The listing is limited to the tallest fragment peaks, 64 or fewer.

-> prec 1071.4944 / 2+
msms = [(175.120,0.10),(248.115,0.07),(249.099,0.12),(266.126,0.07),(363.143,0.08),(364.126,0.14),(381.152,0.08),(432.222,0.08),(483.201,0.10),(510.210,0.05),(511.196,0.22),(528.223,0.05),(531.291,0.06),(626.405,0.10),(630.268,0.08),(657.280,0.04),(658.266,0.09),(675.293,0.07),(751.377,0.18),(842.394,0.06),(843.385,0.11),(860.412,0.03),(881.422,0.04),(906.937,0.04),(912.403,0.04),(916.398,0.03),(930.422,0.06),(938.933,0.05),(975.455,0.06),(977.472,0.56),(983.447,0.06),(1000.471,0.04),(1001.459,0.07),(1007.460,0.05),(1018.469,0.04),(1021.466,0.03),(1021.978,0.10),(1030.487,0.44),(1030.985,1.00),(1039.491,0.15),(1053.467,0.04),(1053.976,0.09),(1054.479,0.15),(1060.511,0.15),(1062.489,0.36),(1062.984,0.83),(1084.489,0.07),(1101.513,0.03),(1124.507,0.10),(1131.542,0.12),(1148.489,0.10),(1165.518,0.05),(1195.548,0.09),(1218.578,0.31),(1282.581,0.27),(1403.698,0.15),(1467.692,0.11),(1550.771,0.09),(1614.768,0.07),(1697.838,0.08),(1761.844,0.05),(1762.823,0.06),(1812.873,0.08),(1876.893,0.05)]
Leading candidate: QHDFFK[Carbamidomethyl]SAM[Oxidation]PEGYVQER (probable)
Chemical formula: C94H136N26O30S
Calculated monoisotopic mass: 2140.9636 Da
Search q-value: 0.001
Source protein: Green fluorescent protein (GFP, P42212)
Protein positions: 80-96
Protein's organism: Aequorea victoria
Measured neutral mass: 2140.974 Da
What each peak is: precursor-NH3++ at 1062.984; y8+ at 977.472; precursor-H2O++ at 1062.489; y11-CH4SO+ at 1218.578; y11+ at 1282.581; b4-NH3+ at 511.196; y6+ at 751.377; y9-CH4SO+ at 1060.511; precursor-CH4SO++ at 1039.491; y12-CH4SO+ at 1403.698; b3-NH3+ at 364.126; b2-NH3+ at 249.099; y10-CH4SO+ at 1131.542; b6-NH3+ at 843.385; y12+ at 1467.692; y9+ at 1124.507; y1+ at 175.120; b9-NH3+ at 1148.489; y13-CH4SO+ at 1550.771; y10+ at 1195.548; b5-NH3+ at 658.266; y15-CH4SO+ at 1812.873; b3-H2O+ at 363.143; y3+ at 432.222; b3+ at 381.152; y14-CH4SO+ at 1697.838; b8-NH3+ at 1001.459; b2+ at 266.126; y13+ at 1614.768; b5+ at 675.293; b2-H2O+ at 248.115; y4+ at 531.291; b6-H2O+ at 842.394; b7-NH3+ at 930.422; y14+ at 1761.844; y15++ at 938.933; b4+ at 528.223; y16++ at 1007.460; b4-H2O+ at 510.210; b9+ at 1165.518; b5-H2O+ at 657.280; b8-H2O+ at 1000.471; y14++ at 881.422; y15-CH4SO++ at 906.937; b8+ at 1018.469; b6+ at 860.412; b9-CH4SO+ at 1101.513

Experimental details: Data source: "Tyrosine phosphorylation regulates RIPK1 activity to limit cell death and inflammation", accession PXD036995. The biological material was derived from Homo sapiens. The sample: strain: HEK293T; material: cells; genotype: overexpression of Flag-tagged human RIPK1; treatment: anti-Flag pull-down of Flag-RIPK1; extract: anti-Flag immunoprecipitate, in-gel tryptic digest. Digestion protease: trypsin. Tandem mass spectra were obtained on Orbitrap Fusion by means of HCD fragmentation.